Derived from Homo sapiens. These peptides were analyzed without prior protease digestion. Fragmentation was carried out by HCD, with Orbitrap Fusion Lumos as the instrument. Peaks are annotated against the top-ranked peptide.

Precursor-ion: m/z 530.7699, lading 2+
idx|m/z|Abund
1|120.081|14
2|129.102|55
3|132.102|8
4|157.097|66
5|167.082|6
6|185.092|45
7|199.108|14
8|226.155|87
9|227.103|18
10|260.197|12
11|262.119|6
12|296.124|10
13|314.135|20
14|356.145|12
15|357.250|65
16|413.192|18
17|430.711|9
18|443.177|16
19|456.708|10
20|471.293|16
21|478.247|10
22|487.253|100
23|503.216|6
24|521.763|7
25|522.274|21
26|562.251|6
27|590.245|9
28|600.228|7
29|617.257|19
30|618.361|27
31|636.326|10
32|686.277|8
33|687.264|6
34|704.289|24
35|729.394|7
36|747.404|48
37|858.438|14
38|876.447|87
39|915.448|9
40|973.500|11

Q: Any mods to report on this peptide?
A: Nope.

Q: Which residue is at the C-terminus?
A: Leucine or isoleucine, L/I.

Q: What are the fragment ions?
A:
487.253 → y8++
226.155 → int. PK
876.447 → y7+
157.097 → a2+
357.250 → y3+
747.404 → y6+
185.092 → b2+
618.361 → y5+
704.289 → b6+
314.135 → b3+
617.257 → int. PEEFN
227.103 → int. PE
443.177 → b4+
471.293 → y4+
120.081 → F immonium
199.108 → int. PE-CO
858.438 → y7-H2O+
356.145 → int. PEE
260.197 → y2+
973.500 → y8+
296.124 → b3-H2O+
456.708 → b8-NH3++
478.247 → y8-H2O++
590.245 → b5+
686.277 → b6-H2O+
132.102 → y1+
729.394 → y6-H2O+
521.763 → precursor-H2O++
262.119 → int. FN
687.264 → b6-NH3+
167.082 → b2-H2O+
503.216 → int. PEEF
562.251 → a5+

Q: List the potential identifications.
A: SPEEFNPKL [high]

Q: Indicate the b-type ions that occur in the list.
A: b2, b3, b4, b5 and b6.

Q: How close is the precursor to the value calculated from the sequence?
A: Calculation gives m/z 530.7691, hence an error of +1.5 ppm.

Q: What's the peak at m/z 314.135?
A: m/z 314.135 is b3+: the first 3 residues (SPE), charge 1+.